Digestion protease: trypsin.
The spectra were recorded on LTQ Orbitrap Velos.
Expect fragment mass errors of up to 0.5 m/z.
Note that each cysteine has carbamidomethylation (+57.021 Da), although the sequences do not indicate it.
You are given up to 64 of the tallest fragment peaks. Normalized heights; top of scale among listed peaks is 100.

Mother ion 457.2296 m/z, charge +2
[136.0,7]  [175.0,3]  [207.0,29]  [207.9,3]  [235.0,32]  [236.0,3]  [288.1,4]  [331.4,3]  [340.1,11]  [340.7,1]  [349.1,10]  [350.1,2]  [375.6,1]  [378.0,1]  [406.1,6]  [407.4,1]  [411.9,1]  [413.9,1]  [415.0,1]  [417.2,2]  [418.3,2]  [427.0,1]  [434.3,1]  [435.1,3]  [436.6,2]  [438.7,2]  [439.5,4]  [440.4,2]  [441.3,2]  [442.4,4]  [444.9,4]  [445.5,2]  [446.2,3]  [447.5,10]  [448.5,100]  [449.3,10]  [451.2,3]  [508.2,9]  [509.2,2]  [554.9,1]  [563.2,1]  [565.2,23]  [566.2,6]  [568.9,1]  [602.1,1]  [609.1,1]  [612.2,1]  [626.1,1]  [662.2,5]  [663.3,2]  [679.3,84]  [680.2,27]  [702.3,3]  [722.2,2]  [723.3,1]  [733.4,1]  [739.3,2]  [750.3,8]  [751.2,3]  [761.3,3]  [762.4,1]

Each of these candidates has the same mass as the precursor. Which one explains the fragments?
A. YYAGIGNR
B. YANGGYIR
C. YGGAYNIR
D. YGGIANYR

Best fit: B
How many b and y ions does each candidate match? 4 for A, 14 for B, 8 for C and 4 for D.

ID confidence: 99%
Peak assignments:
175.0  y1
288.1  y2
451.2  y3
508.2  y4
565.2  y5
679.3  y6
340.1  y6++
750.3  y7
235.0  b2
349.1  b3
406.1  b4
662.2  y6-NH3
446.2  b5-NH3
722.2  b7-NH3
207.0  a2
435.1  a5
448.5  p-H2O++
350.1  b3 13C
509.2  y4 13C
566.2  y5 13C
663.3  y6-NH3 13C
680.2  y6 13C
723.3  b7-NH3 13C
751.2  y7 13C